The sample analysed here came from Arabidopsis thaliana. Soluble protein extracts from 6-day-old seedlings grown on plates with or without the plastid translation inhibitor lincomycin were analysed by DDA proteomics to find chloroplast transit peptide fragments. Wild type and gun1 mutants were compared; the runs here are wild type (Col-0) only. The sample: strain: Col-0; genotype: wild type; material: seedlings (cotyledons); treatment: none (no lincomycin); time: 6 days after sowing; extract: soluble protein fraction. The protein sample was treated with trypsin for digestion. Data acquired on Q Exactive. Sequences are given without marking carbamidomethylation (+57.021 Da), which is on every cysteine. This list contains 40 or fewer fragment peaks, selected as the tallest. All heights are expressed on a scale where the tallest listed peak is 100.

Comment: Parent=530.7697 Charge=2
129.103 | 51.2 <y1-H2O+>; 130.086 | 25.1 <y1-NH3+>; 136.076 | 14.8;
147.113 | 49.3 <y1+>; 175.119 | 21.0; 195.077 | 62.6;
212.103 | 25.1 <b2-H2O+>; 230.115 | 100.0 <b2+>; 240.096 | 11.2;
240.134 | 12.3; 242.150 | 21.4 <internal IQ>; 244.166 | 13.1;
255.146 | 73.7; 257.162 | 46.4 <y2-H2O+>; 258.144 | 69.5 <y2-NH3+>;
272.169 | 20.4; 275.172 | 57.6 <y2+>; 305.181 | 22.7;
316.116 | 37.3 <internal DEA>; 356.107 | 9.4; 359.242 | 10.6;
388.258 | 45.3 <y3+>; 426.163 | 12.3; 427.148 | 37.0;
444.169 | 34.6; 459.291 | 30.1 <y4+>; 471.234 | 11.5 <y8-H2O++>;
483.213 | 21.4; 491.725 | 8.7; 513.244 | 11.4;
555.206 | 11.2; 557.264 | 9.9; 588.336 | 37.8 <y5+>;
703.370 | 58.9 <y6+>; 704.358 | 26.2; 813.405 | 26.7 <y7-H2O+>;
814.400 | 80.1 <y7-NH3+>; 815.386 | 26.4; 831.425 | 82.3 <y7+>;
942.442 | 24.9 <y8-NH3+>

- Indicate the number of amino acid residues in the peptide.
  It contains 9 residues.

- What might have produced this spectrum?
  TQQDEAIQK
Match confidence: 99%

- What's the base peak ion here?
  The ion b2+ accounts for m/z 230.115: the first 2 residues (TQ), charge 1+.

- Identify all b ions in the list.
  b2.

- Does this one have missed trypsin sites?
  None were missed.